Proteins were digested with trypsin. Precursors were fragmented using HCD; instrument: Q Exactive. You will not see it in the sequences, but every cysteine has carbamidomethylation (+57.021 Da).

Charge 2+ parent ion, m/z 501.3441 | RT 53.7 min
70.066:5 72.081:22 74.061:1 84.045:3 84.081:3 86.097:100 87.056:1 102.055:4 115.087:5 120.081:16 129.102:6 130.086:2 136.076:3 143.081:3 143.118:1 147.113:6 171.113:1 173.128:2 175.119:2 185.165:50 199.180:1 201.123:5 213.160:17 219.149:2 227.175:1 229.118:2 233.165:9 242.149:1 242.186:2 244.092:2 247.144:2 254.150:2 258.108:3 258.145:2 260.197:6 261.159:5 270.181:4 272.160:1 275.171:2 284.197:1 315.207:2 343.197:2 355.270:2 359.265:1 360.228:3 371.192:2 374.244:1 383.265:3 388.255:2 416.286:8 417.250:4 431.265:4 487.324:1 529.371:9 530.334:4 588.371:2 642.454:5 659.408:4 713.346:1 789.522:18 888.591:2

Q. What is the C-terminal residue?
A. The residue is lysine (K).

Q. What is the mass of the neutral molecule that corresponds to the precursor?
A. Subtract 1.00728 from the m/z and multiply the result by 2: 1000.674 Da.

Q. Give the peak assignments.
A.
147.113,y1
260.197,y2
359.265,y3
416.286,y4
529.371,y5
642.454,y6
789.522,y7
888.591,y8
213.160,b2
360.228,b3
129.102,y1-H2O
130.086,y1-NH3
242.186,y2-H2O
185.165,a2
143.118,int(IG-CO)
171.113,int(IG)
199.180,int(II-CO)
219.149,int(VF-CO)
227.175,int(II)
233.165,int(FI-CO)
247.144,int(VF)
261.159,int(FI)
270.181,int(IGV)
284.197,int(IIG)
374.244,int(FII)
383.265,int(IIGV)
431.265,int(FIIG)
72.081,imm(V)
84.081,imm(K-NH3)
86.097,imm(L/I)
120.081,imm(F)

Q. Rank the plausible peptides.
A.
  IVFIIGVLK, probability 99%

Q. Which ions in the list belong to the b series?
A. b2 and b3.

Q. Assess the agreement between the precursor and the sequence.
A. The computed m/z is 501.3415; the error is therefore +5.1 ppm.

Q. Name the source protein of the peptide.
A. Dihydrofolate synthase/folylpolyglutamate synthase (Cthe_1384, A3DF87, Acetivibrio thermocellus), residues 332 to 340.